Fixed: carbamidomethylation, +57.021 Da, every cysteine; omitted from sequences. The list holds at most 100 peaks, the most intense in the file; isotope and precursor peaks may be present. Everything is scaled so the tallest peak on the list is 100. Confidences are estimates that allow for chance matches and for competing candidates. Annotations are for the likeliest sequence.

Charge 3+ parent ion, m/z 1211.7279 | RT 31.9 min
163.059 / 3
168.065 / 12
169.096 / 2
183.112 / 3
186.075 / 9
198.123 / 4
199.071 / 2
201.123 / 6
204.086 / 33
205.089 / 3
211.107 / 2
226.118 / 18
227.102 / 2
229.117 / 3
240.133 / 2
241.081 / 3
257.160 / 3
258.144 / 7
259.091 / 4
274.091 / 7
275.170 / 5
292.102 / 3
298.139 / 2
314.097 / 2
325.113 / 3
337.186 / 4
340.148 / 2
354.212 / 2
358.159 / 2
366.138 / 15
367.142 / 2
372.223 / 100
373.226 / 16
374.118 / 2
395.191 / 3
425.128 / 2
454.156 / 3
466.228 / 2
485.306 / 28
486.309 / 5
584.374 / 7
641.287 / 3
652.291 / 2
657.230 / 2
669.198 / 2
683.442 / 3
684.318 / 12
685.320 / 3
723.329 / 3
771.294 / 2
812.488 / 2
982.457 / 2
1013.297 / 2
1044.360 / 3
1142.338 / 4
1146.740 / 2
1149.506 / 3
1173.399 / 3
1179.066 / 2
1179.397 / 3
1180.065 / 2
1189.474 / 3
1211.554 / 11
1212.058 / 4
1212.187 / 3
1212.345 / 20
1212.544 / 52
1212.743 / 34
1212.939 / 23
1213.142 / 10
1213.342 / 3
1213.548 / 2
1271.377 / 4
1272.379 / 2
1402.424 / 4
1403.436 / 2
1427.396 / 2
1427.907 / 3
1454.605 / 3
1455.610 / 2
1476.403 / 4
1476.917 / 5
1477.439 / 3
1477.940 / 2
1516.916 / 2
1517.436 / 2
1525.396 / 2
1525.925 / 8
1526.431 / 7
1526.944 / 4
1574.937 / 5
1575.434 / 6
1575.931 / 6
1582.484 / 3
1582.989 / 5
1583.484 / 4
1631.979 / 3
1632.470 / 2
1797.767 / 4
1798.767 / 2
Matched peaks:
198.123 → internal PQ-CO
201.123 → a2
211.107 → b2-H2O
226.118 → internal PQ
229.117 → b2
241.081 → internal EE-H2O
257.160 → y2-H2O
258.144 → y2-NH3
259.091 → internal EE
275.170 → y2
340.148 → b3-H2O
354.212 → y3-H2O
358.159 → b3
372.223 → y3
373.226 → y3 iso1
374.118 → internal EED
485.306 → y4
486.309 → y4 iso1
584.374 → y5
683.442 → y6
812.488 → y7
1013.297 → b8
1044.360 → b9-H3PO4
1142.338 → b9
1173.399 → b10-H3PO4
1179.066 → parent-H3PO4+++
1179.397 → parent-H3PO4+++ iso1
1271.377 → b10
1272.379 → b10 iso1
1402.424 → b11
1403.436 → b11 iso1
Interpretation: EVEEDS[Phospho]EDEEMS[Phospho]EDEEDDS[Phospho]S[Phospho]GEEVVIPQK 0.80 / other 0.20
Neutral mass: 3632.162 Da

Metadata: enzyme=trypsin. Fragmented using HCD.